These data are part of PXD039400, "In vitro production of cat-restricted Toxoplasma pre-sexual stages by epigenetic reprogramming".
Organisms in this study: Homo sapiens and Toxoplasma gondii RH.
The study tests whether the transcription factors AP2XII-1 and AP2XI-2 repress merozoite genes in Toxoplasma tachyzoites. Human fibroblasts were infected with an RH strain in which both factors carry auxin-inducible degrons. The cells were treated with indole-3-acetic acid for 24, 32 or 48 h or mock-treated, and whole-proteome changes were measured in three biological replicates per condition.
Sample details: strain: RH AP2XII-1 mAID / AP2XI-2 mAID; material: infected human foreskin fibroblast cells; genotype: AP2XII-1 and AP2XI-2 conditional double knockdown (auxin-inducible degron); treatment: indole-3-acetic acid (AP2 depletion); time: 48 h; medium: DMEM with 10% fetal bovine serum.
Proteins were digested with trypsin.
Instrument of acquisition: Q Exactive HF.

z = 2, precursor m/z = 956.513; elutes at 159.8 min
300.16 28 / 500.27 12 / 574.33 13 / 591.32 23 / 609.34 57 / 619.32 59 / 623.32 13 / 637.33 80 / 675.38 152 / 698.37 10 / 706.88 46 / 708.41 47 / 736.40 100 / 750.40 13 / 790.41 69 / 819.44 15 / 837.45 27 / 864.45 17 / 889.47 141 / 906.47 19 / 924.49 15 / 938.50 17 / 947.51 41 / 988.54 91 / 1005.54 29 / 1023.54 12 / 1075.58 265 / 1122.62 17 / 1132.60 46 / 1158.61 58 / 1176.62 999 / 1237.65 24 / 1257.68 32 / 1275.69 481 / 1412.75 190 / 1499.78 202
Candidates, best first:
  ALDLSHVTSVVDTNVSVR	99%
Modifications: none
Monoisotopic mass: 1911.0062 Da
Matched intensity: 97%
Backbone bonds with an ion: 11 of 17
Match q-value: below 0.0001
Source protein: L-lactate dehydrogenase (BN1205_023290, A0A0F7UY31)
Taxon: Toxoplasma gondii
Explained peaks:
- 300.16: b3
- 500.27: b5
- 609.34: a6
- 619.32: b12++
- 637.33: b6
- 675.38: y6
- 698.37: y13-NH3++
- 706.88: y13++
- 708.41: a7
- 736.40: b7
- 750.40: y14++
- 790.41: y7
- 819.44: b8-H2O
- 837.45: b8
- 864.45: y16++
- 889.47: y8
- 906.47: b9-H2O
- 924.49: b9
- 947.51: prec-H2O++
- 988.54: y9
- 1005.54: b10-H2O
- 1023.54: b10
- 1075.58: y10
- 1122.62: b11
- 1158.61: y11-H2O
- 1176.62: y11
- 1237.65: b12
- 1257.68: y12-H2O
- 1275.69: y12
- 1412.75: y13
- 1499.78: y14